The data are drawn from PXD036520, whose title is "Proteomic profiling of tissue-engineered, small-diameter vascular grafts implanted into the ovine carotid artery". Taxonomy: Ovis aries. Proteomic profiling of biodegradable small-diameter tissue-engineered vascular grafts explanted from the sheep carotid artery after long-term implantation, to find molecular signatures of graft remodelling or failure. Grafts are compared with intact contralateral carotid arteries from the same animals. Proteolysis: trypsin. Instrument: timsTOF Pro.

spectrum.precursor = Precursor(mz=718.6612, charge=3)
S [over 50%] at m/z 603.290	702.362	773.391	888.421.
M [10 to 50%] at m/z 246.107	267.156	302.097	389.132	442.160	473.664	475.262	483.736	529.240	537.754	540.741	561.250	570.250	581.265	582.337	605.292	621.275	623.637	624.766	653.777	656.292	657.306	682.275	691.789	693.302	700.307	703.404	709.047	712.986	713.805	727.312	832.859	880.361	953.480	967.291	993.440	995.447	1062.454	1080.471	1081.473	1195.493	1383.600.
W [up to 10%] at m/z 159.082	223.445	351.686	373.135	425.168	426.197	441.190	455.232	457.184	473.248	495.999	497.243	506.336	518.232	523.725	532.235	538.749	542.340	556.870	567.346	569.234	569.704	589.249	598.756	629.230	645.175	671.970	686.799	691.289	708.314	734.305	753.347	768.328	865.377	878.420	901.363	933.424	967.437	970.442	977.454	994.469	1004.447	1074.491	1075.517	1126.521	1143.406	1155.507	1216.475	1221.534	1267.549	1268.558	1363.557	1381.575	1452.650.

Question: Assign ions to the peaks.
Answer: {"302.097": "internal N(+0.98)AD", "351.686": "y6++", "373.135": "internal N(+0.98)ADA", "389.132": "internal SN(+0.98)AD", "455.232": "y4-NH3", "457.184": "internal HFGD", "529.240": "y10-NH3++", "537.754": "y10++", "540.741": "b9++", "561.250": "b4", "581.265": "y11++", "589.249": "b10-H2O++", "603.290": "y5", "624.766": "b11-H2O++", "682.275": "b12-H2O++", "686.799": "y13-NH3++", "691.289": "b12++", "702.362": "y6", "708.314": "b5", "712.986": "p-NH3+++", "773.391": "y7", "832.859": "b15-H2O++", "880.361": "b7", "888.421": "y8", "993.440": "b8", "995.447": "y18-NH3++", "1004.447": "b18++", "1062.454": "b9-H2O", "1074.491": "y10", "1080.471": "b9", "1081.473": "b9 isotope", "1195.493": "b10", "1363.557": "b12-H2O", "1381.575": "b12"}

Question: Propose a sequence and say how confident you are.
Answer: {"FFEHFGDLSN(+0.98)ADAVMNNPK": "95%"}

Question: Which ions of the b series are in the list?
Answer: b4, b5, b7, b8, b9, b10, b12 and b18.

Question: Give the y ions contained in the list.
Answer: y5, y6, y7, y8, y10 and y11.

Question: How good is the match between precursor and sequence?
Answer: Computed m/z 718.6581, giving +4.3 ppm error.

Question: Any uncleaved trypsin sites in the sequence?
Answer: Missed sites: 0.